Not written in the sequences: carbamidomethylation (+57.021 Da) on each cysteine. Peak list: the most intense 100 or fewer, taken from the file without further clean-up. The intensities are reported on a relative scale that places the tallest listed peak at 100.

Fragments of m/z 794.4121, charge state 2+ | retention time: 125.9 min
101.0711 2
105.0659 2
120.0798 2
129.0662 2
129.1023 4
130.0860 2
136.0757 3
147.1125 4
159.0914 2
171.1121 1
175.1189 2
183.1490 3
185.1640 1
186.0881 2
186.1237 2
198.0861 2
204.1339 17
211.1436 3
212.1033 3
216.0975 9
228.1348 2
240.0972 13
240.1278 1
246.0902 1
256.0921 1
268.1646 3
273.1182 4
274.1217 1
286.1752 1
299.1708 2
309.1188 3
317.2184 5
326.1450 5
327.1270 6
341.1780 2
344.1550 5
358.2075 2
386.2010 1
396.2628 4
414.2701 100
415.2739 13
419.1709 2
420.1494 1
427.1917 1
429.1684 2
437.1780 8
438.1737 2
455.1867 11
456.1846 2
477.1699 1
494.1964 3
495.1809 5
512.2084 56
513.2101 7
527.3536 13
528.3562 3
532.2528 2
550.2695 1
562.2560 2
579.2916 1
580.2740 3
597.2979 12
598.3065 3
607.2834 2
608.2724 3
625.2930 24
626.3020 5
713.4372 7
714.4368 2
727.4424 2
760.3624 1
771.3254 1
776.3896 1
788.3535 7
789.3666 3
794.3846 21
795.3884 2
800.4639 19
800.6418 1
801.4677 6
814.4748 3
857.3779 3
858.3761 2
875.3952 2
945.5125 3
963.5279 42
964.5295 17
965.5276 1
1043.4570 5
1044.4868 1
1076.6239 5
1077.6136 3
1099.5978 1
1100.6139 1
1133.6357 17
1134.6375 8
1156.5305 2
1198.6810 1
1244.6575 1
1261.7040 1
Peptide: [Gln->pyro-Glu]-QQSQGIYSWLPLGK
Reliability: 0.99
Close rivals: none
Error: +0.2 ppm; Explained intensity: 86%; Bond coverage: 12 of 13; Observed mass: 1586.810 Da; Order not fixed by the main ion series: Q1-Q2
Marked peaks:
ion	m/z
y4	414.2701
b5	512.2084
y8	963.5279
b6	625.2930
y7	800.4639
y8 isotope	964.5295
y2	204.1339
y10	1133.6357
y5	527.3536
b2	240.0972
y4 isotope	415.2739
a6	597.2979
b4	455.1867
internal QS	216.0975
b4-H2O	437.1780
y10 isotope	1134.6375
b7	788.3535
y6	713.4372
b5 isotope	513.2101
y7 isotope	801.4677
b3	327.1270
b9-H2O	1043.4570
b5-NH3	495.1809
internal QSQ	344.1550
internal QSQ-H2O	326.1450
y3	317.2184
b6 isotope	626.3020
internal SQG	273.1182
y4-H2O	396.2628
y1-H2O	129.1023
y1	147.1125
imm. Y	136.0757
internal LP	211.1436
y5 isotope	528.3562
b5-H2O	494.1964
b6-NH3	608.2724
a2	212.1033
a6 isotope	598.3065
internal LP-CO	183.1490
y8-H2O	945.5125
internal PLG	268.1646
b3-H2O	309.1188
b8-H2O	857.3779
imm. Q	101.0711
y6 isotope	714.4368
y2-H2O	186.1237
internal QG	186.0881
internal QS-H2O	198.0861
b10-H2O	1156.5305
b8	875.3952
b6-H2O	607.2834
internal QGI	299.1708
y1-NH3	130.0860
b8-H2O isotope	858.3761
imm. W	159.0914
b7-NH3	771.3254
internal SQGI	386.2010
y8 2nd isotope	965.5276
internal SQG isotope	274.1217
y11-NH3	1244.6575
a4	427.1917
a7	760.3624
y11	1261.7040
internal GI	171.1121

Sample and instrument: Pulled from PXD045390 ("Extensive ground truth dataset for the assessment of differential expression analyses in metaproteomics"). Cleavage enzyme: trypsin. The peptide ions were fragmented by HCD; the mass spectrometer was Orbitrap Exploris 480.